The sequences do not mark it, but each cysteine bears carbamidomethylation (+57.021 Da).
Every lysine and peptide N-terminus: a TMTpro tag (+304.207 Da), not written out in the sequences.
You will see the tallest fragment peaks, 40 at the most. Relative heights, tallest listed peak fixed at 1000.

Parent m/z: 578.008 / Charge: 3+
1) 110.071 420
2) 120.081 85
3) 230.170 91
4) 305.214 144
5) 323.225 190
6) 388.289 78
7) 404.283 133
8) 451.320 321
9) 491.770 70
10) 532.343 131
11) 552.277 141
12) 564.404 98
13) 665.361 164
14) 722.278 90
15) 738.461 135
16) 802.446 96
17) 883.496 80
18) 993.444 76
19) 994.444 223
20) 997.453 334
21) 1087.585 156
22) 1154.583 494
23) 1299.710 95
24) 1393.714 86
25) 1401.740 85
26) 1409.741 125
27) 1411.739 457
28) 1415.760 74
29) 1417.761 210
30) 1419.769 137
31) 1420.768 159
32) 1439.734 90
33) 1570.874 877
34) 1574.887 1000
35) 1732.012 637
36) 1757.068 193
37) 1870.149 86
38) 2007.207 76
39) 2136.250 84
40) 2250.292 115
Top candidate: no reliable match
Precursor neutral mass: 1731.002 Da

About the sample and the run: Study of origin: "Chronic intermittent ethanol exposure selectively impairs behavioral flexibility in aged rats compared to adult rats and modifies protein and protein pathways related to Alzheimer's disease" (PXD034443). The sample comes from Rattus norvegicus. enzyme=trypsin. Measured on Q Exactive HF.